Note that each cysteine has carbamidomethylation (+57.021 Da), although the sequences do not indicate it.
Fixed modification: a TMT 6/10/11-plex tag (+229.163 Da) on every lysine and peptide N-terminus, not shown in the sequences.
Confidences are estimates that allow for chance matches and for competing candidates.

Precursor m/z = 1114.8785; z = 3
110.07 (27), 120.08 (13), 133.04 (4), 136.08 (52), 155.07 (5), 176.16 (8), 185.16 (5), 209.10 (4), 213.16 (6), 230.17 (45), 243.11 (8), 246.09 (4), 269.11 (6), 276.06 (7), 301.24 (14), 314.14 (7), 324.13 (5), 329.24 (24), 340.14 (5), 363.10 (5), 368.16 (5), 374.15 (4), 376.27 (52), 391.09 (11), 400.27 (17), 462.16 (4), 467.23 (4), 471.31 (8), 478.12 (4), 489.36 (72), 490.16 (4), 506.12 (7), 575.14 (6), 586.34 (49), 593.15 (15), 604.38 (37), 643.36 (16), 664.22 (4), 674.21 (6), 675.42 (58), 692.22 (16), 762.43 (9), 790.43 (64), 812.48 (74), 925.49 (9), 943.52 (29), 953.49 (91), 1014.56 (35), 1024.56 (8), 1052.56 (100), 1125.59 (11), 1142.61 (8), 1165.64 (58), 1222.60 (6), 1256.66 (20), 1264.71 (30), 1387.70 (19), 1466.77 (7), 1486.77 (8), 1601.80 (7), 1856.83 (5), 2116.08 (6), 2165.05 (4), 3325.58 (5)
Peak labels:
376.27	y1+ +K
489.36	y2+ +I
604.38	y3+ +D
675.42	y4+ +A
812.48	y5+ +H
943.52	y6+ +M
1014.56	y7+ +A
1142.61	y8+ +Q
1256.66	y9+ +N
1387.70	y10+ +M
1486.77	y11+ +V
1601.80	y12+ +D
329.24	b1+ +V
400.27	b2+ +A
471.31	b3+ +A
586.34	b4+ +D
643.36	b5+ +G
790.43	b6+ +F
953.49	b7+ +Y
1052.56	b8+ +V
1165.64	b9+ +I
1264.71	b10+ +V
1466.77	b12+ +SD
1125.59	y8-NH3+
301.24	a1+
762.43	a6+
925.49	a7+
1024.56	a8+
185.16	int VI-CO
209.10	int HA
213.16	int VI
243.11	int NQ
246.09	int MN
269.11	int MH
276.06	int DC
314.14	int NQA
324.13	int HAD
340.14	int AMH
363.10	int SDC
368.16	int GFY
374.15	int MNQ
391.09	int DCD
462.16	int VSDC
467.23	int GFYV
478.12	int SDCD
490.16	int CDDV
506.12	int DCDD
110.07	immonium H
120.08	immonium F
133.04	immonium C(cam)
136.08	immonium Y
230.17	intact tag
Likeliest peptide: VAADGFYVIVSDCDDVMNQAMHADIK
Confidence: almost certain
Alternatives: none close
Formula: C139[13C]8H230N34[15N]2O46S3
Mass error: +0.0 ppm
Explained intensity: 93%
Cleavages seen: 23 of 25
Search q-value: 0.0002
Protein: MMS19 nucleotide excision repair protein (NEMVEDRAFT_v1g212030, A7SGP8)
Taxon: Nematostella vectensis

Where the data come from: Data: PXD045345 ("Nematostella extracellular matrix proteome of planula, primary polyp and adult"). The sample was prepared from Nematostella vectensis. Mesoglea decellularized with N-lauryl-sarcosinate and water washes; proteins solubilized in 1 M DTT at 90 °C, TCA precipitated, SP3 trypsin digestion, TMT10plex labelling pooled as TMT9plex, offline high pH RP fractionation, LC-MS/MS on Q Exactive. Sample conditions: material: decellularized mesoglea (extracellular matrix). Peptides were produced with trypsin as the protease. Data were collected on Q Exactive.